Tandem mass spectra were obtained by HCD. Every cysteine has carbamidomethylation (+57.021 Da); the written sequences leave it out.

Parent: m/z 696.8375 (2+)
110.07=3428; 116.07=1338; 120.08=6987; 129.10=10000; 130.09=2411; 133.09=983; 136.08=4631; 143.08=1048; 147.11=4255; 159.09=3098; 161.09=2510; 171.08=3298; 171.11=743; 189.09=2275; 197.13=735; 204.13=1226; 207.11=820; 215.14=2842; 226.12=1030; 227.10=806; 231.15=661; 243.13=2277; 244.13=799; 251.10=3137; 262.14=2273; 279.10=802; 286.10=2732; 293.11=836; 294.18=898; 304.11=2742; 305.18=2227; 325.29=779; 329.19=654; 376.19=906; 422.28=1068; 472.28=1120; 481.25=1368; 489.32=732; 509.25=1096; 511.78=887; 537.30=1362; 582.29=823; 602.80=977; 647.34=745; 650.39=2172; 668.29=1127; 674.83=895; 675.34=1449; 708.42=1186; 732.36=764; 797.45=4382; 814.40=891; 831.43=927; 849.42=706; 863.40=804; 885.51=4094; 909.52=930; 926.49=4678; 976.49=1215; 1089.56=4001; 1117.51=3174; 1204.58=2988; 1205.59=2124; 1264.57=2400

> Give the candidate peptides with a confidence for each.
STDYEFLDKFK
Confidence in the match: 99%

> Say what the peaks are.
imm F (120.08) | y1-H2O (129.10) | y1-NH3 (130.09) | imm Y (136.08) | y1 (147.11) | a2 (161.09) | b2-H2O (171.08) | b2 (189.09) | DK internal (244.13) | DY-CO internal (251.10) | DY internal (279.10) | b3-H2O (286.10) | YE internal (293.11) | y2 (294.18) | b3 (304.11) | FLD internal (376.19) | y3 (422.28) | y4 (537.30) | y9²⁺ (602.80) | y5 (650.39) | y6 (797.45) | y7 (926.49) | y8 (1089.56) | y9 (1204.58)

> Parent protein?
Protein-lysine methyltransferase METTL21C (METTL21C, Q5VZV1), residues 228 to 238.

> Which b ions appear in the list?
b2 and b3.